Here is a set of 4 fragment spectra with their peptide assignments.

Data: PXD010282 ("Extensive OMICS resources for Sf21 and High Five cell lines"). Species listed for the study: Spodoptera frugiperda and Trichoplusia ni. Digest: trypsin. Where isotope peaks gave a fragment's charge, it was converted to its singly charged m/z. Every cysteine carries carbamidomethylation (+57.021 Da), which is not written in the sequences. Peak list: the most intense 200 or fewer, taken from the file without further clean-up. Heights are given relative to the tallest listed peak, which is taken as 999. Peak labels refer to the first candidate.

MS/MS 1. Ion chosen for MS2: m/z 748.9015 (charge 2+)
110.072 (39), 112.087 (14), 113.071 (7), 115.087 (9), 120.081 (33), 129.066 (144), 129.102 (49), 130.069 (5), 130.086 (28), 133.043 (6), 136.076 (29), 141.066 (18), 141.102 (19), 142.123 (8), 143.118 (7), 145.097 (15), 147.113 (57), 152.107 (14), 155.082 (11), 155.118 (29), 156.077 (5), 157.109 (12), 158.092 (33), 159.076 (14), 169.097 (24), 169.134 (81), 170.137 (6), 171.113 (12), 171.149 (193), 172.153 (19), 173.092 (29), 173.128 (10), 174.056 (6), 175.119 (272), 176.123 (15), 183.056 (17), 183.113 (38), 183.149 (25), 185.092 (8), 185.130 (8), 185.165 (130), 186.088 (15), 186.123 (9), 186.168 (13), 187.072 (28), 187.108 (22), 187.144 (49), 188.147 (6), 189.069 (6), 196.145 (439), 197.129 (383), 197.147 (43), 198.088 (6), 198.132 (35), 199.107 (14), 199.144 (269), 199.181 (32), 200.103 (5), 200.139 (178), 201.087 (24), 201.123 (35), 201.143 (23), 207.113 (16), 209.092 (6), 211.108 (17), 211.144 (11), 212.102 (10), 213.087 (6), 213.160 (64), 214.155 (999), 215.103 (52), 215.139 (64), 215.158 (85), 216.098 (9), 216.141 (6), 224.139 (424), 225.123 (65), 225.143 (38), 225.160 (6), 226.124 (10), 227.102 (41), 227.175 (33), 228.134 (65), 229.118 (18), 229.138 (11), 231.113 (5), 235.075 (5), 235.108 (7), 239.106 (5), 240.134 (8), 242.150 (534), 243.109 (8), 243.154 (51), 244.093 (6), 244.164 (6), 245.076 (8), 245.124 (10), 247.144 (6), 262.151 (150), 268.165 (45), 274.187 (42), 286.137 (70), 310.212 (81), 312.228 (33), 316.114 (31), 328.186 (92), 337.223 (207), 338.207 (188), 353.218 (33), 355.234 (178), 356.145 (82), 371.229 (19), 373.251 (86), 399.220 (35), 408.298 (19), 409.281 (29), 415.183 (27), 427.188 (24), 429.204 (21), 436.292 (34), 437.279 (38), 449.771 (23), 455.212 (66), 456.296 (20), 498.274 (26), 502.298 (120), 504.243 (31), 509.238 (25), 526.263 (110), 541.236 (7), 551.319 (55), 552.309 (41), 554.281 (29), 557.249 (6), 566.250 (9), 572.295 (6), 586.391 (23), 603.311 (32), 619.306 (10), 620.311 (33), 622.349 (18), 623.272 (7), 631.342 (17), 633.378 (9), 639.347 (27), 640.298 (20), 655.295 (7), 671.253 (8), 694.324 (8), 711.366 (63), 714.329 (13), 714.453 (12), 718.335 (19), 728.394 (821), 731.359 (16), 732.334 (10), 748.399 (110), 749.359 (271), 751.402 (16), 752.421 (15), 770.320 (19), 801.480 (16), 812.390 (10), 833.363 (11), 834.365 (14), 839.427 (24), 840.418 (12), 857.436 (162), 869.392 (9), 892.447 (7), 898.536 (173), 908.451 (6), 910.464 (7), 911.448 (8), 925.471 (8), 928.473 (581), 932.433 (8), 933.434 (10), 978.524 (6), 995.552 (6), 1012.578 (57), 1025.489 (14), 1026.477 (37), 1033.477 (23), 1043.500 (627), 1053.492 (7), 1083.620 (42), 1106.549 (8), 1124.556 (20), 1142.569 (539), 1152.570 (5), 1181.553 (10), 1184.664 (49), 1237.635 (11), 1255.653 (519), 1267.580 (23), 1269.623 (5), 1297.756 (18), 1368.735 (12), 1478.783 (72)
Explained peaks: [(112.087, "R-NH3 immonium"), (157.109, "y1-H2O"), (158.092, "y1-NH3"), (159.076, "int DA-CO"), (171.149, "int VV-CO"), (172.153, "int VV-CO isotope"), (173.092, "int AE-CO"), (175.119, "y1"), (176.123, "y1 isotope"), (185.165, "int IV-CO"), (186.168, "int IV-CO isotope"), (187.072, "int DA"), (187.108, "int VD-CO"), (199.107, "int EP-CO"), (199.144, "int VV"), (199.181, "int II-CO"), (201.087, "int AE"), (201.123, "int EV-CO"), (209.092, "int EP-H2O"), (211.108, "int EV-H2O"), (213.160, "int IV"), (214.155, "a2"), (215.103, "int VD"), (215.158, "a2 isotope"), (224.139, "b2-H2O"), (225.123, "b2-NH3"), (225.143, "b2-H2O isotope"), (226.124, "b2-NH3 isotope"), (227.102, "int EP"), (227.175, "int II"), (229.118, "int EV"), (242.150, "b2"), (243.154, "b2 isotope"), (274.187, "y2"), (316.114, "int DAE"), (328.186, "int IVD"), (337.223, "b3-H2O"), (338.207, "b3-NH3"), (355.234, "b3"), (356.145, "int EPE"), (415.183, "int VDAE"), (436.292, "b4-H2O"), (437.279, "b4-NH3"), (455.212, "int PEEV"), (502.298, "y4"), (551.319, "b5-H2O"), (552.309, "b5-NH3"), (554.281, "int PEEVV"), (622.349, "b6-H2O"), (631.342, "y5"), (711.366, "y6-NH3"), (728.394, "y6"), (751.402, "b7-H2O"), (839.427, "y7-H2O"), (840.418, "y7-NH3"), (857.436, "y7"), (910.464, "y8-H2O"), (911.448, "y8-NH3"), (928.473, "y8"), (1025.489, "y9-H2O"), (1026.477, "y9-NH3"), (1043.500, "y9"), (1124.556, "b10"), (1142.569, "y10"), (1237.635, "y11-H2O"), (1255.653, "y11"), (1368.735, "y12")]
Proposed peptide: QIIVDAEPEEVVR (0.99)

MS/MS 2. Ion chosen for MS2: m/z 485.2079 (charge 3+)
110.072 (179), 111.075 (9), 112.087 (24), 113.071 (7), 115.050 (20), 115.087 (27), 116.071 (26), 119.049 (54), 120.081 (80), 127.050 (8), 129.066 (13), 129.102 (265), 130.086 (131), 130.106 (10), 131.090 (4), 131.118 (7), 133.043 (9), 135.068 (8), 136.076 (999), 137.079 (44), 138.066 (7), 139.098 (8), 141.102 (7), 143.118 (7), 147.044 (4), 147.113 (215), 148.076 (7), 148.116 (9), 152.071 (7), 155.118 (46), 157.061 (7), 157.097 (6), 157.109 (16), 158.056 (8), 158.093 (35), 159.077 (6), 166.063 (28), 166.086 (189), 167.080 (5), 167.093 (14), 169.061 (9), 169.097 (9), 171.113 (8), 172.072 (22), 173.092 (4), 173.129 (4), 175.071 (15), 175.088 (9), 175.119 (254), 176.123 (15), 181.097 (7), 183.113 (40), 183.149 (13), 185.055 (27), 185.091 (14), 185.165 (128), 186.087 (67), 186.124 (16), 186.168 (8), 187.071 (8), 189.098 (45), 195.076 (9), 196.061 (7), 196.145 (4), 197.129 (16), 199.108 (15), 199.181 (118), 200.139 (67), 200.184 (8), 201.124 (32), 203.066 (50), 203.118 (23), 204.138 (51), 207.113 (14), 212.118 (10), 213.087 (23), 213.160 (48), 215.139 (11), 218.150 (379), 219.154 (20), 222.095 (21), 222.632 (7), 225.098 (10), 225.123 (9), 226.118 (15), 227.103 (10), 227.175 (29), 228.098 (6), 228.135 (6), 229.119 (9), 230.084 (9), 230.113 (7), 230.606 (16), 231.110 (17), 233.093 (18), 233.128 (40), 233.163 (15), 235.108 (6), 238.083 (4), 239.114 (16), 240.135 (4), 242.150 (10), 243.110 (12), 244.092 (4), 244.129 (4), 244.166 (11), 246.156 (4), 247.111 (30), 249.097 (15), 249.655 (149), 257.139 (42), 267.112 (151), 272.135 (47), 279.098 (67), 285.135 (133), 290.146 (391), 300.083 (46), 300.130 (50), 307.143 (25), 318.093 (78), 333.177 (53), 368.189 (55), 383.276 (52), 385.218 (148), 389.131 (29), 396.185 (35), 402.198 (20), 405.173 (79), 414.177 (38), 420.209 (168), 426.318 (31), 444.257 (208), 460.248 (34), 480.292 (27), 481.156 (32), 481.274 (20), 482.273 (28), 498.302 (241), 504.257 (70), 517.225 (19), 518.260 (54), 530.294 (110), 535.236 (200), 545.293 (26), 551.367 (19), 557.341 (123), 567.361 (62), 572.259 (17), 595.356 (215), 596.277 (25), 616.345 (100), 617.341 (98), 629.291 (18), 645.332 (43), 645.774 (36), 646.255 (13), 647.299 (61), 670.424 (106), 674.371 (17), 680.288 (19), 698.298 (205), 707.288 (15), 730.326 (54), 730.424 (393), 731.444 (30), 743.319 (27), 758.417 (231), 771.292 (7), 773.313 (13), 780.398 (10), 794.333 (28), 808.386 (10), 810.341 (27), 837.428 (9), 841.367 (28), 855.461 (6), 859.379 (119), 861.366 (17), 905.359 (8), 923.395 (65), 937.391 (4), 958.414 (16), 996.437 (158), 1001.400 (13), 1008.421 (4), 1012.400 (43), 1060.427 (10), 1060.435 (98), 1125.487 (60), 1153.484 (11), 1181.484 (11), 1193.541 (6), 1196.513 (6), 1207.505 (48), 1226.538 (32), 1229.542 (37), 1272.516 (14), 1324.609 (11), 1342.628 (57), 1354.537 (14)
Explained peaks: [(110.072, "H immonium"), (111.075, "H immonium isotope"), (112.087, "R-NH3 immonium"), (120.081, "F immonium"), (157.109, "y1-H2O"), (158.093, "y1-NH3"), (175.119, "y1"), (176.123, "y1 isotope"), (183.113, "b2-CH4SO"), (247.111, "b2"), (272.135, "y2-H2O"), (290.146, "y2"), (405.173, "y3"), (518.260, "y4"), (629.291, "y5-H2O"), (647.299, "y5"), (743.319, "b6-CH4SO"), (794.333, "y6"), (859.379, "y7-CH4SO"), (905.359, "y7-H2O"), (996.437, "y8-CH4SO"), (1060.435, "y8"), (1207.505, "y9"), (1354.537, "y10")]
Proposed peptide: VM(+15.99)FHEM(+15.99)ELDDR (0.99)

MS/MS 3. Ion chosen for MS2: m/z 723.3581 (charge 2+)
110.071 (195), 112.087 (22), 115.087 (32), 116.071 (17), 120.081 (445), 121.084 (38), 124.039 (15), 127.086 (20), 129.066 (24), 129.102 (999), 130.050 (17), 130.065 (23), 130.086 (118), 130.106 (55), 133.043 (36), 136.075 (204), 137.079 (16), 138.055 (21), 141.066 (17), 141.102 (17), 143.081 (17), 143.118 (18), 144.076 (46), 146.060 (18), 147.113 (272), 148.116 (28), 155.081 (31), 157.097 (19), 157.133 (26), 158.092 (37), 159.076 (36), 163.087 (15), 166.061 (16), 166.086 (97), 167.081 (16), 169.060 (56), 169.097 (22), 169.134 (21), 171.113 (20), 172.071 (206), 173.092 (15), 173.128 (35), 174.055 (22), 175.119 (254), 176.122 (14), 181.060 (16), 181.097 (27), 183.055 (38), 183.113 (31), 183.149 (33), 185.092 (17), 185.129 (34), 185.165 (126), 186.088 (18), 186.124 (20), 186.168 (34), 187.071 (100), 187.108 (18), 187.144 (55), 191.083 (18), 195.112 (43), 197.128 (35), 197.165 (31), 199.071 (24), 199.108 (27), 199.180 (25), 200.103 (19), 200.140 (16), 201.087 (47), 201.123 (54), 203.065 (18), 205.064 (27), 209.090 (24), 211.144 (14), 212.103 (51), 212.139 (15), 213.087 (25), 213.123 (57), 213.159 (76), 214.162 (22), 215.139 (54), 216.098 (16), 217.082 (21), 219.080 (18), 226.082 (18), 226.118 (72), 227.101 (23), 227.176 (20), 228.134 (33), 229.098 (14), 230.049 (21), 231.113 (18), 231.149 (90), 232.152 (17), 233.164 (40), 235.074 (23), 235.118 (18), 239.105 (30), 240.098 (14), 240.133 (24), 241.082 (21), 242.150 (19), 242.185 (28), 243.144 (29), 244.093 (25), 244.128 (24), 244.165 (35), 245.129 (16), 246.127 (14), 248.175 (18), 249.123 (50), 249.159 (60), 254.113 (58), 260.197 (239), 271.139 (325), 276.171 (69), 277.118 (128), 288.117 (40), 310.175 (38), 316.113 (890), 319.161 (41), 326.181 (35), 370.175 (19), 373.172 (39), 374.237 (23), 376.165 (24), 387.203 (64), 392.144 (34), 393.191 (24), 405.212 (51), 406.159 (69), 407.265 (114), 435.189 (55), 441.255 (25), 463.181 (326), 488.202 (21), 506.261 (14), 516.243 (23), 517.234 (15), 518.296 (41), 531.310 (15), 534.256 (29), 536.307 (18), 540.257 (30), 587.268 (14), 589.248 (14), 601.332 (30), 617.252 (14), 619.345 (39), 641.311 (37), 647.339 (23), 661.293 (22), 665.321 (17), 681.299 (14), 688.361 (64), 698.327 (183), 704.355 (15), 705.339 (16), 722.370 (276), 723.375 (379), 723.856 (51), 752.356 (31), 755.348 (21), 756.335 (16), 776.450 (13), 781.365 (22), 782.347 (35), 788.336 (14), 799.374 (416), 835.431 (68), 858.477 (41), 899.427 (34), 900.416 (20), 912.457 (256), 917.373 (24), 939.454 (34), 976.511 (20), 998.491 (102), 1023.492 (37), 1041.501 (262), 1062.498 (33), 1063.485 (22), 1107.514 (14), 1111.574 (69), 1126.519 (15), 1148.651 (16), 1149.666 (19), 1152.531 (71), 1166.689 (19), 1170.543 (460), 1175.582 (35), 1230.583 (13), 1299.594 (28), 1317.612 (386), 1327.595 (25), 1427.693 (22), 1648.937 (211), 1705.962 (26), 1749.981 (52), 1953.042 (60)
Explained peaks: [(112.087, "R-NH3 immonium"), (120.081, "F immonium"), (121.084, "F immonium isotope"), (158.092, "y1-NH3"), (175.119, "y1"), (176.122, "y1 isotope"), (248.175, "a2"), (276.171, "b2"), (376.165, "y3-NH3"), (387.203, "b3-H2O"), (393.191, "y3"), (405.212, "b3"), (406.159, "int FEE"), (506.261, "a4"), (516.243, "b4-H2O"), (517.234, "b4-NH3"), (534.256, "b4"), (540.257, "y4"), (619.345, "a5"), (641.311, "y5"), (647.339, "b5"), (681.299, "y6-NH3"), (698.327, "y6"), (781.365, "y7-H2O"), (782.347, "y7-NH3"), (799.374, "y7"), (912.457, "y8"), (1023.492, "y9-H2O"), (1041.501, "y9"), (1152.531, "y10-H2O"), (1170.543, "y10"), (1299.594, "y11-H2O"), (1317.612, "y11")]
Proposed peptide: KFEEITGTFSMR (0.99)

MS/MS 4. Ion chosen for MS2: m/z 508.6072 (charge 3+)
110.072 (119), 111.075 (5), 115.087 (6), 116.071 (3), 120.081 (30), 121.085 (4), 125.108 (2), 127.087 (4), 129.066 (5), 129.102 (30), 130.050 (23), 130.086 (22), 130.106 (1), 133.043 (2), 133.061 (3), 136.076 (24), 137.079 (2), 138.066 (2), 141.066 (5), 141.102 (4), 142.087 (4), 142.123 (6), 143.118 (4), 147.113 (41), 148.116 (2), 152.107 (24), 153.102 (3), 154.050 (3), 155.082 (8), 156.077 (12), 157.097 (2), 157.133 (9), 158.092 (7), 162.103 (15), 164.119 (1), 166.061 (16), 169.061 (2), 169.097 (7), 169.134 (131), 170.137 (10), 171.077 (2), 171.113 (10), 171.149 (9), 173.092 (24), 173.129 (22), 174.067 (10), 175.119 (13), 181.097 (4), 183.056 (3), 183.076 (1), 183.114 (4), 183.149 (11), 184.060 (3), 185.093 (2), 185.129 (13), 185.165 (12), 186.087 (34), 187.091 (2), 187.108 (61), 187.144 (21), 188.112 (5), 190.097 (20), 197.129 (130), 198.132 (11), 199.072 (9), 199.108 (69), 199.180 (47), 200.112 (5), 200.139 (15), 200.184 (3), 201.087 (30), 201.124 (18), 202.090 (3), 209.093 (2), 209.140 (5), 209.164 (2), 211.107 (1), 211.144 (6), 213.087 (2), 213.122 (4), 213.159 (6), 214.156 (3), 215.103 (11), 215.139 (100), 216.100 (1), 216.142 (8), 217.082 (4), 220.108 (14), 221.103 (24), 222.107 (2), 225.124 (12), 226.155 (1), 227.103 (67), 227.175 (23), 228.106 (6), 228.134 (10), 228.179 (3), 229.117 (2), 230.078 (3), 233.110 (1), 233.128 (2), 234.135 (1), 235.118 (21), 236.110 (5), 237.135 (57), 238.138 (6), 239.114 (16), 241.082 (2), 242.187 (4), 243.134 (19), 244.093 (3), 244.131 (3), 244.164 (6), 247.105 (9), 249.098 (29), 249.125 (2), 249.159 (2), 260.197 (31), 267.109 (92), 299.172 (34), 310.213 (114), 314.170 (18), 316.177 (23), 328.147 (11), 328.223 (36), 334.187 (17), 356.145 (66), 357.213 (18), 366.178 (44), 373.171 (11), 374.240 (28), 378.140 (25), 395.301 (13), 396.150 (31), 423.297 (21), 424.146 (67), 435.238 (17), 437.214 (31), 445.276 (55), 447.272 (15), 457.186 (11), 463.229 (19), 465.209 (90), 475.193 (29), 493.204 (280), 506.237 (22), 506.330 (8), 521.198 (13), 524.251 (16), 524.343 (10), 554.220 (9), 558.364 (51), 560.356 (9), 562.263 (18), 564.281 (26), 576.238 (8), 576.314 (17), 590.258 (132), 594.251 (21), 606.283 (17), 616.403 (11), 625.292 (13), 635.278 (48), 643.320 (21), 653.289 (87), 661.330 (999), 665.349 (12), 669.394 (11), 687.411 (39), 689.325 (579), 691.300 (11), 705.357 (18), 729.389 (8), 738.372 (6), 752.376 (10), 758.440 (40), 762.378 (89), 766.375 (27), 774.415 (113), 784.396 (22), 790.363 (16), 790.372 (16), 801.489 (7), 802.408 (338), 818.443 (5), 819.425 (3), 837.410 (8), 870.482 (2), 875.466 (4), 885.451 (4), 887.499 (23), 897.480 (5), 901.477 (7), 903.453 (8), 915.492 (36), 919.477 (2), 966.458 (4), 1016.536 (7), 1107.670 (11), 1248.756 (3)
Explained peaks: [(110.072, "H immonium"), (111.075, "H immonium isotope"), (129.102, "y1-H2O"), (130.086, "y1-NH3"), (130.106, "y1-H2O isotope"), (147.113, "y1"), (148.116, "y1 isotope"), (209.140, "a2"), (237.135, "b2"), (238.138, "b2 isotope"), (242.187, "y2-H2O"), (260.197, "y2"), (357.213, "y3-NH3"), (366.178, "b3"), (374.240, "y3"), (437.214, "b4"), (445.276, "y4"), (506.237, "b5-H2O"), (524.251, "b5"), (558.364, "y5"), (625.292, "a6"), (635.278, "b6-H2O"), (653.289, "b6"), (669.394, "y6-H2O"), (687.411, "y6"), (758.440, "y7"), (766.375, "b7"), (837.410, "b8"), (966.458, "b9")]
Proposed peptide: VHEASEIAELANIK (0.90)